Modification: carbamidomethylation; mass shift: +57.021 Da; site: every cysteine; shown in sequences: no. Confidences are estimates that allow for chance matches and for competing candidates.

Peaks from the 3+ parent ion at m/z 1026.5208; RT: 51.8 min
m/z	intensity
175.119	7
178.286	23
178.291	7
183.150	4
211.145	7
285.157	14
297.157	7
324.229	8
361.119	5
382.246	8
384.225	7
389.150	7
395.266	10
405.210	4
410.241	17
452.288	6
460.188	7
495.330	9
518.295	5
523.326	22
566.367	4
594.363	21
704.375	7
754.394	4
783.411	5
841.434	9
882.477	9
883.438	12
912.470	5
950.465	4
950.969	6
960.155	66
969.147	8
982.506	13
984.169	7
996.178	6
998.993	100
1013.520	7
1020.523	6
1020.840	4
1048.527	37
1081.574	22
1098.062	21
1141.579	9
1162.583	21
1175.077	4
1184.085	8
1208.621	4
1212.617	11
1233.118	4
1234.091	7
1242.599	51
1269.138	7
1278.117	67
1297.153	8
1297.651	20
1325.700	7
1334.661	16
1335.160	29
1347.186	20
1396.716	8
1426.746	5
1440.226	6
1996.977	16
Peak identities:
998.993,y17(2+)
1278.117,y22(2+)
960.155,y25(3+)
1242.599,y21(2+)
1048.527,y18(2+)
1335.160,y23(2+) isotope
523.326,b6
1081.574,b11
594.363,b7
1098.062,y19(2+)
1162.583,y20(2+)
410.241,b5
1996.977,y17
1334.661,y23(2+)
982.506,b10
883.438,b9
1212.617,y10
395.266,int. APLL
1141.579,y9
495.330,a6
841.434,y6
382.246,a5
324.229,int. PLL
460.188,int. ACEV
389.150,int. CEV
1013.520,y8
1325.700,y11
704.375,y5
1234.091,y21-NH3(2+)
297.157,b4
175.119,y1
211.145,int. PL
1020.523,p-H2O(3+)
950.969,y16(2+) isotope
1426.746,y12
912.470,y7
518.295,y4
361.119,int. ACE
950.465,y16(2+)
754.394,b8
1020.840,p-NH3(3+)
566.367,a7
405.210,y3
183.150,int. PL-CO
Shortlist:
- AGAPLLACEVVPSQEETLAQTAHWITER	confident, 99%
PTMs: only the fixed ones
Elemental formula: C134H213N37O44S
Precursor error: +3.8 ppm
Bond coverage: 21 of 27
Protein match: NMN amidohydrolase-like protein YfaY (yfaY, P77808)
Protein positions: 288-315
Species: Escherichia coli
Neutral mass: 3076.541 Da
Stretches of unproven order: A1-A3, S13-E16, T26-E27

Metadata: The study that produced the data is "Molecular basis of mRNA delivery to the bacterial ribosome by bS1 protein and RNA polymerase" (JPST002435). Source species: Escherichia coli. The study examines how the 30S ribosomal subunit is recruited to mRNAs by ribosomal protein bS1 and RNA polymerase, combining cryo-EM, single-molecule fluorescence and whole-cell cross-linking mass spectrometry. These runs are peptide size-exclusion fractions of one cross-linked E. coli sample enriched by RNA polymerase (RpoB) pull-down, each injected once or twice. Conditions of this sample: fraction: peptide SEC fraction 6. Protease for the digest: trypsin. Fragmentation by HCD; spectra measured on Orbitrap Fusion Lumos.